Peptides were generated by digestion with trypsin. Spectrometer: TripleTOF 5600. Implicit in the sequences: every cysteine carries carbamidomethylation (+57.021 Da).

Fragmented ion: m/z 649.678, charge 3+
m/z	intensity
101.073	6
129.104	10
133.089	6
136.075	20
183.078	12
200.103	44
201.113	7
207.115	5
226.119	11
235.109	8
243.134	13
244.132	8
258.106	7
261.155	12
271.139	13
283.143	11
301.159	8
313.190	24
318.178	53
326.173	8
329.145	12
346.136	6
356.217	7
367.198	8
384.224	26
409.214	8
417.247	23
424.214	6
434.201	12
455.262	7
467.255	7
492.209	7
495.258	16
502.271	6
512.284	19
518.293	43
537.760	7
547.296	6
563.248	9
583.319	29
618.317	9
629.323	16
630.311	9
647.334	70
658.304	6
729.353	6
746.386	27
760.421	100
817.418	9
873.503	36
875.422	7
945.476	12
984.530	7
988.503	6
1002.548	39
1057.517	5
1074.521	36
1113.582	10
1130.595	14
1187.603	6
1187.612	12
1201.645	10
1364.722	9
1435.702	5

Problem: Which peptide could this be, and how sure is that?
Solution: AQLAQAYAQELLETVGNK (prob. 0.99)

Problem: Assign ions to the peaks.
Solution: y2 +NK 261.155; y3 +G 318.178; y4 +V 417.247; y5 +T 518.293; y6 +E 647.334; y7 +L 760.421; y8 +L 873.503; y9 +E 1002.548; y10 +Q 1130.595; y11 +A 1201.645; y12 +Y 1364.722; b2 +AQ 200.103; b3 +L 313.190; b4 +A 384.224; b5 +Q 512.284; b6 +A 583.319; b7 +Y 746.386; b8 +A 817.418; b9 +Q 945.476; b10 +E 1074.521; b11 +L 1187.603; y1-H2O 129.104; y2-NH3 244.132; y6-H2O 629.323; y6-NH3 630.311; y9-H2O 984.530; y10-NH3 1113.582; b2-NH3 183.078; b4-NH3 367.198; b5-NH3 495.258; b7-NH3 729.353; internal AY-CO 207.115; internal AY 235.109; internal EL 243.134; internal AQA 271.139; internal AQE 329.145; internal ELL 356.217; internal AQAY 434.201; internal YAQE 492.209; Y immonium 136.075